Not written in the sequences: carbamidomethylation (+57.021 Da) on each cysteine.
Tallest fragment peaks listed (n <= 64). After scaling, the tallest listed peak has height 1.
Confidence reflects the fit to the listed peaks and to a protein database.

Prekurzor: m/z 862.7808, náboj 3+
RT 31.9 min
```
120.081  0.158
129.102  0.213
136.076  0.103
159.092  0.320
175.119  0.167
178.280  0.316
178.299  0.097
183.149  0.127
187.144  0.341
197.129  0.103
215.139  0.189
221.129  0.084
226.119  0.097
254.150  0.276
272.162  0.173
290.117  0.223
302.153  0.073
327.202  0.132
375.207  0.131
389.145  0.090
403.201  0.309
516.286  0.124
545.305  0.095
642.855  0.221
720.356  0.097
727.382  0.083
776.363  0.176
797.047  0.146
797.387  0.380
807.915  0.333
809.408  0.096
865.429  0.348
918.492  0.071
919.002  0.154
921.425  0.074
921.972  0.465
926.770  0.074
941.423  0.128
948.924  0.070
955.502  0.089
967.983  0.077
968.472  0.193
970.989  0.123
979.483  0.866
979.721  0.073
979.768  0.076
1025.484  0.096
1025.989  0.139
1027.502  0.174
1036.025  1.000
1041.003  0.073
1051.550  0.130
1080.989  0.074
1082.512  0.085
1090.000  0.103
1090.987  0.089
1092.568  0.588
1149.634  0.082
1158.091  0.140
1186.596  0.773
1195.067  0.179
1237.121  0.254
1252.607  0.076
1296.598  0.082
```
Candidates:
- ITGMLLDIDNSEPLRMLESPVSR: secure, 99%
Modified residues: none
Theoretical neutral mass: 2585.3193 Da
Intensity explained: 60%
Observed mass: 2585.321 Da
Residues whose order the peaks leave open: N10-E12, P13-E18, S19-S22
Fragment ions: 175.119 (y1), 187.144 (a2), 197.129 (b2-H2O), 215.139 (b2), 221.129 (y4-NH3^2+), 254.150 (b3-H2O), 272.162 (b3), 290.117 (internal TGM), 302.153 (internal GML), 375.207 (a4), 403.201 (b4), 516.286 (b5), 545.305 (y5), 642.855 (y11^2+), 807.915 (y14^2+), 865.429 (y15^2+), 921.972 (y16^2+), 979.483 (y17^2+), 1027.502 (y18-NH3^2+), 1036.025 (y18^2+), 1092.568 (y19^2+), 1158.091 (y20^2+), 1186.596 (y21^2+), 1237.121 (y22^2+)

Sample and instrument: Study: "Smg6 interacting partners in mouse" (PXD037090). The sample material stems from Mus musculus. The study asks how the NMD endonuclease SMG6 acts in male germ cells and whether it links to the chromatoid body and the piRNA pathway. Testis lysates from adult mice were immunoprecipitated with anti-SMG6, anti-SMG7 or rabbit IgG control, and the bound proteins were identified by mass spectrometry. Experimental condition: material: chromatoid body from testis; genotype: control (Smg6 floxed, Ngn3-Cre negative); extract: DDX4 immunoprecipitation (chromatoid body isolation). The enzyme used for digestion was trypsin. Acquisition: HCD on LTQ Orbitrap Elite.